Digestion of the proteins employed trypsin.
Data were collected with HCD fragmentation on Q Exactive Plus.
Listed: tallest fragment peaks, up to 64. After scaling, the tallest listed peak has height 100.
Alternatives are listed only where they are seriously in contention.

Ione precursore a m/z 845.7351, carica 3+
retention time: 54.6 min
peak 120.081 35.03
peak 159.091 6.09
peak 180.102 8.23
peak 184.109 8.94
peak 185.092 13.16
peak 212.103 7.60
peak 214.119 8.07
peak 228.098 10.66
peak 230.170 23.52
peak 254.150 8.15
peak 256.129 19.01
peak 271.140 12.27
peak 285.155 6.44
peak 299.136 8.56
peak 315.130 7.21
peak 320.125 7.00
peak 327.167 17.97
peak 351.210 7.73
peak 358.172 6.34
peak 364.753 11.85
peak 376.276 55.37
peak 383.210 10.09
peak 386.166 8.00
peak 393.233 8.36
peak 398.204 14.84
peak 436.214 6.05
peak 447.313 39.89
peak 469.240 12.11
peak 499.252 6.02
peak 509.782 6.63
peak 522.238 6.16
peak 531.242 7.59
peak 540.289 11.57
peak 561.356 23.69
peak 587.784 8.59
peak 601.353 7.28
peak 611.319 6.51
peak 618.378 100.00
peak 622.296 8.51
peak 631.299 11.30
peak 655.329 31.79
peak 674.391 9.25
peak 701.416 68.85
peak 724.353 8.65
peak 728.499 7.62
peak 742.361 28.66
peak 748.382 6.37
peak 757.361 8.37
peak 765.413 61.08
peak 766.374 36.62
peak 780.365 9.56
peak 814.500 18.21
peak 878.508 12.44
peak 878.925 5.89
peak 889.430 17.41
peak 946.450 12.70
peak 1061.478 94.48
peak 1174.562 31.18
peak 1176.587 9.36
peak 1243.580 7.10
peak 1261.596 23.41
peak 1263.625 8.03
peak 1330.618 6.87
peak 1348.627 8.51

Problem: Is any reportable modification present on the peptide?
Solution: The answer is yes: a TMT 6/10/11-plex tag on the N-terminus, phosphorylation on S12, oxidation on M15 and a TMT 6/10/11-plex tag on K19.

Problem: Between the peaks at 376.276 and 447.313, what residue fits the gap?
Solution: For a gap of 71.037, the match is alanine (A), with residue mass 71.037.

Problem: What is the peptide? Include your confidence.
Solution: [+229.1629]-YFDSFGDLSSAS[+79.9663]AIM[+15.9949]GNAK[+229.1629], 0.98

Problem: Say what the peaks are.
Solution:
618.378	y4
1061.478	b7
701.416	y5-CH4SO
765.413	y5
376.276	y1
447.313	y2
120.081	imm. F
655.329	b3
1174.562	b8
742.361	b4
561.356	y3
230.170	tag ion
1261.596	b9
814.500	y6-CH4SO
889.430	b5
946.450	b6
383.210	y5(2+)
724.353	b4-H2O
1348.627	b10
393.233	b1
351.210	y5-CH4SO(2+)
601.353	y4-NH3
1243.580	b9-H2O
320.125	FGD internal
1330.618	b10-H2O
509.782	y8-H3PO4(2+)
748.382	y5-NH3

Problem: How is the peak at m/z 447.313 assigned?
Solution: Ion y2 is the peak at m/z 447.313: the last 2 residues (AK), charge 1+.

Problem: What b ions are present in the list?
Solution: b1, b3, b4, b5, b6, b7, b8, b9 and b10.

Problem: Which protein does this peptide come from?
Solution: Hemoglobin subunit beta-1 (Hbb-b1, P02088), residues 42 to 60; it is shared, with other genes numbering 3.

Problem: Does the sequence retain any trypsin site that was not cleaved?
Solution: Missed cleavages: none.